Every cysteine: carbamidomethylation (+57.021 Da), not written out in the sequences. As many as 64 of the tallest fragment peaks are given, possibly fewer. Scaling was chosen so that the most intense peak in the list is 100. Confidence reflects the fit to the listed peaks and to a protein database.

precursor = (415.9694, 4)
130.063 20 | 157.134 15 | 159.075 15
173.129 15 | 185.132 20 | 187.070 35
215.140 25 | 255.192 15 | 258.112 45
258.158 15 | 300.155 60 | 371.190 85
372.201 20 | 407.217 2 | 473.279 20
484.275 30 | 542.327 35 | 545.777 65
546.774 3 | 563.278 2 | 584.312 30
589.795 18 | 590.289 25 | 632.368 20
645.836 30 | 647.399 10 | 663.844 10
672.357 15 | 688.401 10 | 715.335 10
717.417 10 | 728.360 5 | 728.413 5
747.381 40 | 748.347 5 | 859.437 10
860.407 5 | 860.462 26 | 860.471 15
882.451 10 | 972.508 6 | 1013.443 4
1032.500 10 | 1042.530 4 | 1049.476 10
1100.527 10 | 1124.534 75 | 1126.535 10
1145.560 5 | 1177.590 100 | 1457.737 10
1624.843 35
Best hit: LADALSTEIYHKGDK [99%]
Mods: none
Molecular formula: C73H117N19O25
Error: +1.0 ppm
Explained intensity: 50%
Cleavages seen: 9 of 14
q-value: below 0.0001
Order not shown by the fragments: L1-A2, H11-K15
Ion assignments: a2 157.134 | int. AD-CO 159.075 | b2 185.132 | int. AD 187.070 | b3 300.155 | b4 371.190 | b5 484.275 | y9 2+ 545.777 | y5 584.312 | y11 2+ 645.836 | b7 672.357 | y6 747.381 | y7 860.462 | y10 1177.590

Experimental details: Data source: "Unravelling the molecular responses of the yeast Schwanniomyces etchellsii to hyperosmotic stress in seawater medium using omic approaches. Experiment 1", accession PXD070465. Sample details: organism: Schwanniomyces etchellsii; strain: CECT 11406; material: yeast cells. Proteins were proteolysed with trypsin. Measured on TripleTOF 6600+.